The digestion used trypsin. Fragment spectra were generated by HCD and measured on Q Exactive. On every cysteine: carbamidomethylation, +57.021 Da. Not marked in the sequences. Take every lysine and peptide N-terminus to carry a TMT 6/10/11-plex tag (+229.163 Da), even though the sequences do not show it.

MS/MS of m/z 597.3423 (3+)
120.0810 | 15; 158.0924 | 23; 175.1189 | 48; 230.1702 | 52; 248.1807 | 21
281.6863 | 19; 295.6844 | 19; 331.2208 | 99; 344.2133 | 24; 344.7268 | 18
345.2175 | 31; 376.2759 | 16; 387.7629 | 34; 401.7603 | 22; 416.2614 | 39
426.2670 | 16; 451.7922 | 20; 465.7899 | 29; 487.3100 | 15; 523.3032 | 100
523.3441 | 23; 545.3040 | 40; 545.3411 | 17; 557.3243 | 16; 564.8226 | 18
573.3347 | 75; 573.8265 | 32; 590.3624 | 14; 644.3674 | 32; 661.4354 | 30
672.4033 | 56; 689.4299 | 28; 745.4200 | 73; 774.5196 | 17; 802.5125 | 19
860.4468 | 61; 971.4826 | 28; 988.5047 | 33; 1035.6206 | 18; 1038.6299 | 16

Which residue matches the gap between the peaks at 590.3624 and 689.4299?
The spacing of 99.0675 matches valine (V), whose residue mass is 99.0684.

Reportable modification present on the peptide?
No modification to report.

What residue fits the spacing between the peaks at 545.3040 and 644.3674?
The peaks are 99.0634 apart, matching valine (V) with residue mass 99.0684.

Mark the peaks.
175.1189: y1 +R, 416.2614: y3 +QL, 545.3040: y4 +E, 644.3674: y5 +V, 745.4200: y6 +T, 860.4468: y7 +D, 988.5047: y8 +Q, 590.3624: b3 +RGF, 295.6844: b3(2+), 689.4299: b4 +V, 345.2175: b4(2+), 802.5125: b5 +L, 401.7603: b5(2+), 465.7899: b6(2+) +Q, 523.3032: b7(2+) +D, 573.8265: b8(2+) +T, 158.0924: y1-17, 971.4826: y8-17, 426.2670: b2-17, 573.3347: b3-17, 672.4033: b4-17, 564.8226: b8-18(2+), 661.4354: a4, 774.5196: a5, 120.0810: imm(F), 230.1702: tag ion

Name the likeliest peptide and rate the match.
RGFVLQDTVEQLR
Est. probability: 99%

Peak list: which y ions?
y1, y3, y4, y5, y6, y7 and y8.

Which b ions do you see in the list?
b3, b4, b5, b6, b7 and b8.